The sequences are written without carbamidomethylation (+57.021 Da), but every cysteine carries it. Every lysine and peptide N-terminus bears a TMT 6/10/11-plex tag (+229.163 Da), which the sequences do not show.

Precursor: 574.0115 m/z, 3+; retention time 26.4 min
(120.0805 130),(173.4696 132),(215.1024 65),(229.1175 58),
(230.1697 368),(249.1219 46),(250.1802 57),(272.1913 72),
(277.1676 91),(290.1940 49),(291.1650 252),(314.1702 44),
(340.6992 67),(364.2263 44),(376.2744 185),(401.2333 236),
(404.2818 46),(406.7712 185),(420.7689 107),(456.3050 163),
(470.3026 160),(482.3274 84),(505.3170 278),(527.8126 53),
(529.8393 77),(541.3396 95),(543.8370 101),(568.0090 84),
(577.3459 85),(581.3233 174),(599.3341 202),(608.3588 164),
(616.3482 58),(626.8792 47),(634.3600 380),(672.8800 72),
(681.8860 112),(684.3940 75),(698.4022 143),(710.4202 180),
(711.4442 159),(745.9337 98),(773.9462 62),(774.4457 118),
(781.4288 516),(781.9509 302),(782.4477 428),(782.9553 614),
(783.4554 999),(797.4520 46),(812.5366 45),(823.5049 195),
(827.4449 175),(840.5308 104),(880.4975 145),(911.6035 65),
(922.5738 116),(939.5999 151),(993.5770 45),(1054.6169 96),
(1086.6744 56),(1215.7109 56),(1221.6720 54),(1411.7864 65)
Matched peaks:
  376.27 y1 +K
  505.32 y2 +E
  634.36 y3 +E
  781.43 y4 +F
  880.50 y5 +V
  993.58 y6 +L
  1221.67 y8 +PM
  250.18 b2++ +LR
  364.23 b4++ +PM
  840.53 b5 +L
  420.77 b5++
  939.60 b6 +V
  470.30 b6++
  1086.67 b7 +F
  543.84 b7++
  1215.71 b8 +E
  608.36 b8++
  672.88 b9++ +E
  616.35 y3-H2O
  482.33 b2-NH3
  290.19 b3-NH3++
  710.42 b4-NH3
  823.50 b5-NH3
  922.57 b6-NH3
  812.54 a5
  911.60 a6
  568.01 precursor-H2O+++
  120.08 imm. F
  230.17 whole tag
Best candidate: LRPMLVFEEK
Match confidence: firm, 99%
Competing matches: none close
Chemical formula: C74[13C]8H136N16[15N]2O19S
Calculated mass: 1719.0159 Da
Precursor mass error: -1.9 ppm
Bonds covered: 7 of 9
Protein: 4-aminobutyrate aminotransferase (CTHT_0025770, G0S677)
Residues: 481-490
Neutral mass: 1719.013 Da
Order not shown by the fragments: L1-R2, P3-M4

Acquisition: The sample was sourced from Thermochaetoides thermophila. Sample conditions: strain: CGMCC 3.17990; material: mycelium; medium: CCM medium; time: 3 days growth; temperature: 30, 50 and 55 °C mixed in one TMT set; fraction: 1. Proteolysis: trypsin. The instrument was Q Exactive Plus, and the fragmentation method was HCD.